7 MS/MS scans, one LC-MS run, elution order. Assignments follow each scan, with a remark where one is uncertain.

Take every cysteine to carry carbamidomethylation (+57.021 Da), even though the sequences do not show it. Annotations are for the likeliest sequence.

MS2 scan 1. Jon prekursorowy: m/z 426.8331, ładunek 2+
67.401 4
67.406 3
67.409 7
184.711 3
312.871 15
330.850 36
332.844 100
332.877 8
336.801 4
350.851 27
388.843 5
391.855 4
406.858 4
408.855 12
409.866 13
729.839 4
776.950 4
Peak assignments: none
ID: no reliable match
Measured neutral mass: 851.652 Da

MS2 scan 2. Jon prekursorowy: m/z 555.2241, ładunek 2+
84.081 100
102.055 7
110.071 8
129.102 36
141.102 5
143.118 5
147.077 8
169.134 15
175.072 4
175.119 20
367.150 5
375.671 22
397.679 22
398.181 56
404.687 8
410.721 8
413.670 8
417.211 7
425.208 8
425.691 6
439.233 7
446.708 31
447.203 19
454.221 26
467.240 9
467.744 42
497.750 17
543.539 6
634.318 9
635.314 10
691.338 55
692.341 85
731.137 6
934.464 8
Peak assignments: none
ID: unknown
Measured neutral mass: 1108.434 Da

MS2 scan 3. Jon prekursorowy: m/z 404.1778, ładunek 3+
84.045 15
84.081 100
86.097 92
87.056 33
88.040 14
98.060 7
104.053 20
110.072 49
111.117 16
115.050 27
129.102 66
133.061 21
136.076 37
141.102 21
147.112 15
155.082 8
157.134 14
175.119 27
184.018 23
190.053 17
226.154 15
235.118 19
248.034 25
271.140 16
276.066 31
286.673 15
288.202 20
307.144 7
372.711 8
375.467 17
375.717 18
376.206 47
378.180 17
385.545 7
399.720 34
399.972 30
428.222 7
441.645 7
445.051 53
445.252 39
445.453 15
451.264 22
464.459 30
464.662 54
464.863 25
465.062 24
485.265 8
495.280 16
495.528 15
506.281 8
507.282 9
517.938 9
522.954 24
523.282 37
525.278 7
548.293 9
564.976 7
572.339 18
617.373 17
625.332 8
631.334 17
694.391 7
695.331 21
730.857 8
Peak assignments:
147.11: y1+
307.14: y2+
378.18: y3+
276.07: b2+
129.10: y1-H2O+
88.04: a1+
84.08: K-NH3 immonium
86.10: L/I immonium
ID: DCSK[+114.0429]DLACK [0.40]
Measured neutral mass: 1209.512 Da

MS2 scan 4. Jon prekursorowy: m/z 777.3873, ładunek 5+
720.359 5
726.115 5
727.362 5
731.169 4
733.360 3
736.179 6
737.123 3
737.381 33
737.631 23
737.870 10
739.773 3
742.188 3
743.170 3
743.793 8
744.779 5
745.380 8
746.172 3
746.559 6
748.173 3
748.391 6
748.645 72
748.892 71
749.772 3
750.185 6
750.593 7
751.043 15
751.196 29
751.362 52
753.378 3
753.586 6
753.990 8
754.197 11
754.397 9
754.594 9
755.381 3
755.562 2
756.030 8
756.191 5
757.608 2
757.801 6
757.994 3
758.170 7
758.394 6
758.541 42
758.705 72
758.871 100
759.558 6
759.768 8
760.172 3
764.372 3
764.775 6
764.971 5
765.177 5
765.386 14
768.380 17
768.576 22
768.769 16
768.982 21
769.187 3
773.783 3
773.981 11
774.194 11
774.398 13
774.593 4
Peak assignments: none
ID: unidentified
Measured neutral mass: 3881.900 Da

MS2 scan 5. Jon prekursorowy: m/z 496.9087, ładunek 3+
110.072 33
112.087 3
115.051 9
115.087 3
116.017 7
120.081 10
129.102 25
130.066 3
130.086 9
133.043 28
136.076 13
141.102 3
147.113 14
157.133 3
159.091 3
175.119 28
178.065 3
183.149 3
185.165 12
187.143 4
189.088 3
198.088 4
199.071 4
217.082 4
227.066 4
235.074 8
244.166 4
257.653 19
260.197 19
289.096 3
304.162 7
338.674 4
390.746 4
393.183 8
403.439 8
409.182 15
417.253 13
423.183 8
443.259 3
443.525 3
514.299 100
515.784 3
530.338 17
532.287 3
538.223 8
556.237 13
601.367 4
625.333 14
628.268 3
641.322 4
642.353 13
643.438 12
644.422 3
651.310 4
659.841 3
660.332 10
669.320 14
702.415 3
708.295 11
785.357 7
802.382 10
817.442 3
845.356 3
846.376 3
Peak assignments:
175.12: y1+
304.16: y2+
514.30: y4+
257.65: y4++
642.35: y5+
802.38: y6+
625.33: y5-NH3+
785.36: y6-NH3+
393.18: y6-NH3++
227.07: b2-H2O+
556.24: b4-H2O+
669.32: b5-H2O+
217.08: a2+
289.10: internal CQ
443.26: internal SK[+114.0429]L
112.09: R-NH3 immonium
133.04: C(cam) immonium
ID: EDSK[+114.0429]LCQPLER [0.98]
Mods: a diglycine remnant of ubiquitin on K4
Chemical formula: C60H101N19O23S
Error: +0.3 ppm
Bonds covered: 5 of 10
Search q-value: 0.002
Source protein: Ubiquitin carboxyl-terminal hydrolase 48 (Usp48, Q3V0C5)
Measured neutral mass: 1487.704 Da

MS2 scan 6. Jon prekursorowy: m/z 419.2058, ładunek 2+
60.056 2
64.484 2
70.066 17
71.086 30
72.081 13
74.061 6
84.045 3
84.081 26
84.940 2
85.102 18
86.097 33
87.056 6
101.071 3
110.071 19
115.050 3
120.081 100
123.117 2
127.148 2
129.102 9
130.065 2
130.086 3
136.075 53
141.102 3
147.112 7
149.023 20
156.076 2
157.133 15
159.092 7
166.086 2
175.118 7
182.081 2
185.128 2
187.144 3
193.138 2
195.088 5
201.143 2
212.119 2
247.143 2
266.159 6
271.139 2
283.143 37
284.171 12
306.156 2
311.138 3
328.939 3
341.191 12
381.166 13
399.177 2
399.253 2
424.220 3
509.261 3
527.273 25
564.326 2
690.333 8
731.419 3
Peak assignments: none
ID: no confident match
Measured neutral mass: 836.397 Da

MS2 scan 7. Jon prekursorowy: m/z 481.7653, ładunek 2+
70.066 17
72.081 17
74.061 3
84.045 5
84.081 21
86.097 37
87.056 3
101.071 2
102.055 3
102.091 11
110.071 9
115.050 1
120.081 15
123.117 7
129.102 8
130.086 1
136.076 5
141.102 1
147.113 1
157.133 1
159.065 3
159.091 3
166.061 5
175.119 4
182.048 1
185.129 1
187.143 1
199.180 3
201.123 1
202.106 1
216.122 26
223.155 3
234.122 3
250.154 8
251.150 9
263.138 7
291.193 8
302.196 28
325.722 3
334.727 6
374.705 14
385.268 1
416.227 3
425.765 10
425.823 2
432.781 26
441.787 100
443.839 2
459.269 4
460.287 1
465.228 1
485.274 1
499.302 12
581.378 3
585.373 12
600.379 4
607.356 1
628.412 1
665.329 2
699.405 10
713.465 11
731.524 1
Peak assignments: none
ID: unknown
Measured neutral mass: 961.516 Da

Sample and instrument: Sample: Mus musculus. Urea lysis, DTT reduction, iodoacetamide alkylation, trypsin digestion, C18 desalting, K-ε-GG antibody enrichment (PTMScan); nanoLC on 30 cm C18 column, Q Exactive Plus data-dependent top 10, positive mode. Experimental condition: material: macrophages; treatment: interleukin-4; extract: K-ε-GG ubiquitin remnant peptide enrichment. Digestion was done with trypsin. The technique used to fragment the peptides was HCD.